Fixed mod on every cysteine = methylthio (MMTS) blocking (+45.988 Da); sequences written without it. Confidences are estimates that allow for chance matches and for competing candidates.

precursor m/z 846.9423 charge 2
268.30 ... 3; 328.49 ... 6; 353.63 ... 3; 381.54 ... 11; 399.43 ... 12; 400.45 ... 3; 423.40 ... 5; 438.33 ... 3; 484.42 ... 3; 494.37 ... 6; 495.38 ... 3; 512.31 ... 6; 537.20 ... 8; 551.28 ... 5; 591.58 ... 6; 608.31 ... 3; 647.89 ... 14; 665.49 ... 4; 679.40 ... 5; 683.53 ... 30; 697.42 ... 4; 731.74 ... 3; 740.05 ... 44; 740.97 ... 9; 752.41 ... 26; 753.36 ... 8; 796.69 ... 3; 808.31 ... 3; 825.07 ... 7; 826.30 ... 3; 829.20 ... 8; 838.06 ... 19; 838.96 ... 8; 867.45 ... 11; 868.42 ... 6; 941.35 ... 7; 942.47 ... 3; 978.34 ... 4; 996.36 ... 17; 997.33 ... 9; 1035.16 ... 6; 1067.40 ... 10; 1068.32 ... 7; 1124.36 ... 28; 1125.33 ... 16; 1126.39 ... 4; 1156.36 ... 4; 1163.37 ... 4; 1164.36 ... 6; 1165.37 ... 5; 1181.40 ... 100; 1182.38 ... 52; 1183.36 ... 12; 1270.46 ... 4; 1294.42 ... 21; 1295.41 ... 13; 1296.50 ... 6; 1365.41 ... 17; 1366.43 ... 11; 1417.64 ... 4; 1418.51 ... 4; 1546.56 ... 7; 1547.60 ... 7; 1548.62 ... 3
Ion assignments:
537.20 y4
665.49 y5
752.41 y6
867.45 y7
996.36 y8
1067.40 y9
1124.36 y10
1181.40 y11
1294.42 y12
647.89 y12++
1365.41 y13
683.53 y13++
740.05 y14++
399.43 b4
512.31 b5
697.42 b8
941.35 b10
1156.36 b12
1270.46 b13
1417.64 b14
1546.56 b15
978.34 y8-H2O
1163.37 y11-H2O
1164.36 y11-NH3
494.37 b5-H2O
551.28 b6-H2O
608.31 b7-H2O
679.40 b8-H2O
808.31 b9-H2O
484.42 a5
838.06 p-H2O++
400.45 b4 isotope
753.36 y6 isotope
868.42 y7 isotope
942.47 b10 isotope
997.33 y8 isotope
1068.32 y9 isotope
1125.33 y10 isotope
1165.37 y11-NH3 isotope
1182.38 y11 isotope
1295.41 y12 isotope
1366.43 y13 isotope
1418.51 b14 isotope
1547.60 b15 isotope
Proposed peptides:
1. TLIALGGAEDSKNFEK - near certain, 99%
Error: -1.8 ppm | Backbone bonds with an ion: 14 of 15 | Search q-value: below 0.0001 | Protein match: Chitinase-like protein (A0A8K1P6N2) | Location: 109-124 | Taxon: Bemisia tabaci | Neutral mass: 1691.870 Da | Order not fixed by the main ion series: T1-L2

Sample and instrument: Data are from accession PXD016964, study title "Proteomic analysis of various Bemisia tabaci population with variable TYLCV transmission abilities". This one is from Bemisia tabaci. Adults ground in liquid nitrogen, TCA-acetone precipitation, urea solubilisation, DTT reduction, MMTS blocking, trypsin digestion, SPE desalting; nanoLC C18 on LTQ Orbitrap Velos, top-10 DDA, triplicate injections with blanks. The sample: material: whole adult insects; medium: cotton seedlings. Peptides were generated by digestion with trypsin. Analysis was carried out on LTQ Orbitrap Velos. Expect fragment mass errors of up to 0.5 m/z.